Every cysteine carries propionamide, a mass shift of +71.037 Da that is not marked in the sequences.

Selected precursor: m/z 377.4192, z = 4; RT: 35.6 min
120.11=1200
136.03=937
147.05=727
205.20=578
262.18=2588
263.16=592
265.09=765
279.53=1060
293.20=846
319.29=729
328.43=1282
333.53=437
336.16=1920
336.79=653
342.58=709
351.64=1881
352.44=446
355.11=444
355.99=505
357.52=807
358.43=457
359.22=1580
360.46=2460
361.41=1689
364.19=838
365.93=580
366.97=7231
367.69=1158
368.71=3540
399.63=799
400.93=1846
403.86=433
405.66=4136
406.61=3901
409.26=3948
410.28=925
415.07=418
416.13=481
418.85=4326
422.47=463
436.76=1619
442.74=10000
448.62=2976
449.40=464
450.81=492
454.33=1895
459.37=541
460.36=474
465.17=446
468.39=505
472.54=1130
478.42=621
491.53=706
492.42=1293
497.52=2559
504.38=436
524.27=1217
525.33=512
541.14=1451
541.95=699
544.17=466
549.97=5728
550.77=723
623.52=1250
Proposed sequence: YEYKHDFDFDK (prob. 99%)
Modified residues: none | Elemental formula: C71H91N15O22 | Theoretical neutral mass: 1505.6463 Da | Precursor mass error: +0.9 ppm | Explained intensity: 39% | Backbone bonds with an ion: 6 of 10 | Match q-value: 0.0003 | Measured neutral mass: 1505.648 Da | Order not fixed by the main ion series: Y1-E2, Y3-D6
Ion assignments:
147.05	y1
262.18	y2
409.26	y3
524.27	y4
336.16	y5 2+
405.66	y9 3+
293.20	b2
418.85	b6 2+
492.42	b7 2+
549.97	b8 2+
366.97	b8 3+
623.52	b9 2+
120.11	imm. F
136.03	imm. Y
410.28	y3 13C
525.33	y4 13C

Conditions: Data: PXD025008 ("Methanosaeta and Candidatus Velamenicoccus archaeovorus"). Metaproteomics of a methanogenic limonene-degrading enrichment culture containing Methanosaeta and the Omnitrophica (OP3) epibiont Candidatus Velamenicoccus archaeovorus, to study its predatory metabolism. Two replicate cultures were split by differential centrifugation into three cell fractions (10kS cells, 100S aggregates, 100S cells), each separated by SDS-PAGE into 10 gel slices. Protease: trypsin. Instrument used: LTQ Orbitrap Velos. Fragmentation used: CID. Low-resolution MS/MS; allow 0.5 m/z on fragment masses.